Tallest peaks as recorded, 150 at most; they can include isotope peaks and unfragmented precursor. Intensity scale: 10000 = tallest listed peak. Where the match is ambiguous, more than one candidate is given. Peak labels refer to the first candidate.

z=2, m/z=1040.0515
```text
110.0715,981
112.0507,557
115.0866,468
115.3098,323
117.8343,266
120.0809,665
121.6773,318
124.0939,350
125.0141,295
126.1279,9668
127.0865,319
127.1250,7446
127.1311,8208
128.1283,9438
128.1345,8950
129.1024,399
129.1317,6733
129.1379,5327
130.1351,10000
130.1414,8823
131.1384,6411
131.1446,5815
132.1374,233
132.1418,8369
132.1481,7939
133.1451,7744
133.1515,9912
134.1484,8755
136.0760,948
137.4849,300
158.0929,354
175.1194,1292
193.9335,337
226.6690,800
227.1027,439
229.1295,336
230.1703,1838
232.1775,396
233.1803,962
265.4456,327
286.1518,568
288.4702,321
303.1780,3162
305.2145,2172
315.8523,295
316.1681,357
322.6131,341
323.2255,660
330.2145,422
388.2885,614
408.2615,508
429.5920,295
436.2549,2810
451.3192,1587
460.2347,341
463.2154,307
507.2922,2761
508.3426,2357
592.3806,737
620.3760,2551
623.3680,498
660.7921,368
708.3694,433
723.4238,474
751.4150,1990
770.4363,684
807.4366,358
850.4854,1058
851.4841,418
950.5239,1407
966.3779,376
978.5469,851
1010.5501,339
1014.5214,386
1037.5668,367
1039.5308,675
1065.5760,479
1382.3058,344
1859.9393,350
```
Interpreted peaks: 451.32 y1 +K[+304.2071], 508.34 y2 +G, 623.37 y3 +D, 770.44 y4 +F, 1014.52 y6 +PM[+15.9949], 436.25 b1 +[+304.2071]-M, 507.29 b2 +A, 620.38 b3 +I, 751.42 b4 +M, 850.49 b5 +V, 978.55 b6 +Q, 1065.58 b7 +S, 950.52 y6-CH4SO, 408.26 a1, 592.38 a3, 723.42 a4, 316.17 internal AIM, 120.08 immonium F, 305.21 whole tag, 126.13 reporter, 127.13 reporter, 127.13 reporter, 128.13 reporter, 128.13 reporter, 129.13 reporter, 129.14 reporter, 130.14 reporter, 130.14 reporter, 131.14 reporter, 131.14 reporter, 132.14 reporter, 132.14 reporter, 132.15 reporter, 133.15 reporter, 133.15 reporter, 134.15 reporter, 851.48 b5 M+1
Best candidate: [+304.2071]-MAIMVQSPM[+15.9949]FDGK[+304.2071] [99%]
Monoisotopic mass: 2078.0860 Da
Explained intensity: 87%
Backbone bonds with an ion: 11 of 12
Source protein: Poly [ADP-ribose] polymerase 1 (PARP1, P09874)
Location: 35-47
Taxon: Homo sapiens
Neutral mass: 2078.088 Da

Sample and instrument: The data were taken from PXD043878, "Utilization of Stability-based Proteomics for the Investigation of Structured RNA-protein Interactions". Sampled organism(s): Homo sapiens. Conditions of this sample: strain: LNCaP; material: nuclear lysate. The digesting enzyme was trypsin. Peptides were fragmented with HCD and the spectra were recorded on Orbitrap Exploris 480.